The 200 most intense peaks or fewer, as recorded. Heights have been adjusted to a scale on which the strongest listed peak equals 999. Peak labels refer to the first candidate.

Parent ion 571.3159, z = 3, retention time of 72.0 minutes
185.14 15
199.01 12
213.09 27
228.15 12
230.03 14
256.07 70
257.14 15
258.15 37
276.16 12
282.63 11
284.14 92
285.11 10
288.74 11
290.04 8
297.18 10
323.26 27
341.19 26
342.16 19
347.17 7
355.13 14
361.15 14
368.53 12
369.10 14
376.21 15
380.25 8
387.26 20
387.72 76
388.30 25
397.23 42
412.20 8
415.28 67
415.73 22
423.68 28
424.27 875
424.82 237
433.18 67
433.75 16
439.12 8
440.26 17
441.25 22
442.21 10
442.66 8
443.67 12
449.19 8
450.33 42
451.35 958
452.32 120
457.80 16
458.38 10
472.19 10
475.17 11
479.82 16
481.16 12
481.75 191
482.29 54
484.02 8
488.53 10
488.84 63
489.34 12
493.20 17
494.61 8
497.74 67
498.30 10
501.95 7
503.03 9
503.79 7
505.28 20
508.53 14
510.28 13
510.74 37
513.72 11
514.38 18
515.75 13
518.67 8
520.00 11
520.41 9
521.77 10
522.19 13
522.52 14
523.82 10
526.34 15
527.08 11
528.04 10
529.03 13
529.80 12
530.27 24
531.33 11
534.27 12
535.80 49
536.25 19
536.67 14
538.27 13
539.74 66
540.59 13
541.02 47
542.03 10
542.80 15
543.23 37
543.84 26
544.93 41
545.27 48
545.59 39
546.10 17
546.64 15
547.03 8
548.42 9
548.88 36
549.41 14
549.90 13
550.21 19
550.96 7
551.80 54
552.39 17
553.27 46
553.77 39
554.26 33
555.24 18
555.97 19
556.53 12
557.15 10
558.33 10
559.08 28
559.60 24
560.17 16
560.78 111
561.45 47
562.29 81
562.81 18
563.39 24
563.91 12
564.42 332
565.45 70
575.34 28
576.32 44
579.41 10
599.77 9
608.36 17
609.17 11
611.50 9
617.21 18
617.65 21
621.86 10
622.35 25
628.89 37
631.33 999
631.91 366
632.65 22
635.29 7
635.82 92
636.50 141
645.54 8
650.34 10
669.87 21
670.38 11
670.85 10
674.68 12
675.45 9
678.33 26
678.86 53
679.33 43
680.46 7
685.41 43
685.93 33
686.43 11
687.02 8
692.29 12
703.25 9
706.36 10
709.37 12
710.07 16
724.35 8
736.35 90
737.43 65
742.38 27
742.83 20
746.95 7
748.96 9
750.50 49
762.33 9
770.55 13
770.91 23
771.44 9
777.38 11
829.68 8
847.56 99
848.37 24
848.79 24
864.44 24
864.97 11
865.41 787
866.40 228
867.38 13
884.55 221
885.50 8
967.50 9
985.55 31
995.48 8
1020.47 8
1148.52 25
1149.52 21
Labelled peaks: y4^2+ = 424.27; y1 = 451.35; y1 13C = 452.32; b6^2+ = 481.75; y5^2+ = 488.84; y2 = 564.42; y2 13C = 565.45; b3 = 576.32; b8^2+ = 631.33; b4 = 736.35; y3 = 750.50; y4 = 847.56; y4 13C = 848.37; b5 = 865.41; b5 13C = 866.40; b7 = 1148.52; b7 13C = 1149.52
Matches:
1) [TMTpro]-AEAC[Carbamidomethyl]EPWLK[TMTpro] (very high)
Modifications: a TMTpro tag on the N-terminus, carbamidomethylation on C4 and a TMTpro tag on K9; Molecular formula: C65[13C]14H124N14[15N]4O21S; Precursor mass error: -0.1 ppm; Explained intensity: 51%; Cleavages seen: 6 of 8; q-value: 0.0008; Protein match: Glutamate--tRNA ligase (gltX, A0A291QH24); Residues: 342-350; Taxon: Streptomyces formicae; Observed mass: 1710.926 Da; Termini: one end was not made by the enzyme; Stretches of unproven order: A1-A3

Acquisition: Taxon: Streptomyces formicae. Recorded for this sample: material: whole-cell biomass; medium: SFM agar; time: 5 days growth. Enzyme used for proteolysis: trypsin. Acquisition details: instrument Orbitrap Eclipse, fragmentation CID. Fragments were measured at unit resolution, so match them within 0.5 m/z.